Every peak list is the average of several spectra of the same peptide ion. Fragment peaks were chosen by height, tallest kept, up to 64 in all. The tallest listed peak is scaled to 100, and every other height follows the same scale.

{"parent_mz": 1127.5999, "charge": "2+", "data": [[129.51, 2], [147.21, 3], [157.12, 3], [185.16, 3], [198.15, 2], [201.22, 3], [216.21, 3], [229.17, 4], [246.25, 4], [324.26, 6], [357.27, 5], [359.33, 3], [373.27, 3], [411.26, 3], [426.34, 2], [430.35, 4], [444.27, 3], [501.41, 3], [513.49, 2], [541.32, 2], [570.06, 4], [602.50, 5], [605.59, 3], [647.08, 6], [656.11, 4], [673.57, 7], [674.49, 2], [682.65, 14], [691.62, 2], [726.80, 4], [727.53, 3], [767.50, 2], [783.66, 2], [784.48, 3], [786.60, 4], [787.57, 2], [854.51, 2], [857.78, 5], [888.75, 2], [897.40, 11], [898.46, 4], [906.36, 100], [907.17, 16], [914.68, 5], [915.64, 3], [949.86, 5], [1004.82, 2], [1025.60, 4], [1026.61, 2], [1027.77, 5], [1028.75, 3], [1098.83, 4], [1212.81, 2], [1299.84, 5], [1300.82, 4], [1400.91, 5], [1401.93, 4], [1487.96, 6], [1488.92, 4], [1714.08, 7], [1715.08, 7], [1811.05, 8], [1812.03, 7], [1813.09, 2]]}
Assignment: VEQSPPESTSNALQLATAALVK
Probability: 99%
PTMs: none
Chemical formula: C97H164N26O35
Monoisotopic mass: 2253.1852 Da
Matched intensity: 72%
Bonds covered: 19 of 21
What each peak is:
y1+ 147.21
a2+ 201.22
b2+ 229.17
y2+ 246.25
b3+ 357.27
y3+ 359.33
b4-H2O+ 426.34
y4+ 430.35
b4+ 444.27
y5+ 501.41
a5+ 513.49
b5+ 541.32
y6+ 602.50
y7+ 673.57
y7+ isotope 674.49
b7+ 767.50
y8+ 786.60
y8+ isotope 787.57
b8+ 854.51
y17++ 857.78
y18-H2O++ 897.40
y18++ 906.36
y9+ 914.68
y9+ isotope 915.64
b10-NH3+ 1025.60
b10-NH3+ isotope 1026.61
y10+ 1027.77
y10+ isotope 1028.75
y11+ 1098.83
y12+ 1212.81
y13+ 1299.84
y13+ isotope 1300.82
y14+ 1400.91
y14+ isotope 1401.93
y15+ 1487.96
y15+ isotope 1488.92
y17+ 1714.08
y17+ isotope 1715.08
y18+ 1811.05
y18+ isotope 1812.03

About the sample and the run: Sample origin: Zea mays. The peptide ions were fragmented by HCD. Fragment m/z values are accurate only to about 0.5.